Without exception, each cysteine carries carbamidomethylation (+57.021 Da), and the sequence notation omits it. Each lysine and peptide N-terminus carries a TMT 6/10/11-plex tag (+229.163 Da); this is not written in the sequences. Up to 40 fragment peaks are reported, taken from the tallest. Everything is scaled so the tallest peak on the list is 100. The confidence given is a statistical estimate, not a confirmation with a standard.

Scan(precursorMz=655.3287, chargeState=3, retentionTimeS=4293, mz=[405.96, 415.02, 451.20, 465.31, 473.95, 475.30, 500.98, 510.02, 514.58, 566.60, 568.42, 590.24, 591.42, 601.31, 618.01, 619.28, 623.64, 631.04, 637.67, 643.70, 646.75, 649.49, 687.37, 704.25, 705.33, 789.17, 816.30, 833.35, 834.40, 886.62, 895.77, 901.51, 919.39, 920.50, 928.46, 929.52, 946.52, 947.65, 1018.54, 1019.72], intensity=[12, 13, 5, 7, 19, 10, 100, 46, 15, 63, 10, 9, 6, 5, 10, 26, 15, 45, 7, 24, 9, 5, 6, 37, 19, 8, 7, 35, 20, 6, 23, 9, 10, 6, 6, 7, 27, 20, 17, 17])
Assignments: y(4) at 475.30, y(5) +N[Deamidated] at 590.24, y(6) +N at 704.25, y(7) +E at 833.35, y(8) +L at 946.52, y(8)++ at 473.95, b(4) at 601.31, b(7) +GCT at 919.39, b(8) +V at 1018.54, b(8)++ at 510.02, b(9)++ +L at 566.60, b(10)++ +E at 631.04, b(13)++ +NN[Deamidated]S at 789.17, b(15)++ +NV at 895.77, y(6)-NH3 at 687.37, y(7)-NH3 at 816.30, y(8)-H2O at 928.46, y(8)-NH3 at 929.52, b(7)-H2O at 901.51, b(8)-H2O++ at 500.98, b(15)-H2O++ at 886.62, precursor-H2O+++ at 649.49, y(6) iso1 at 705.33, y(7) iso1 at 834.40, b(7) iso1 at 920.50, y(8) iso1 at 947.65
Candidate: GQVSGCTVLENN[Deamidated]SNVR
Probability correct: 75%
Alternatives: GQVSGCTVLEN[Deamidated]NSNVR - 20%
Protein: HECT E3 ubiquitin ligase (PAPYR_11101, A0ABQ8U8Q8) | Residues: 2853-2868 | Species: Paratrimastix pyriformis | Observed mass: 1962.964 Da

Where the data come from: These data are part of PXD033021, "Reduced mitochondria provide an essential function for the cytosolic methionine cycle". The sample was prepared from Paratrimastix pyriformis. Sample conditions: material: cells; tmt channels: differential centrifugation subcellular fractions (LOPIT). Cleaved with trypsin. Instrument: Orbitrap Fusion; fragmentation: CID. Fragments were measured at unit resolution, so match them within 0.5 m/z.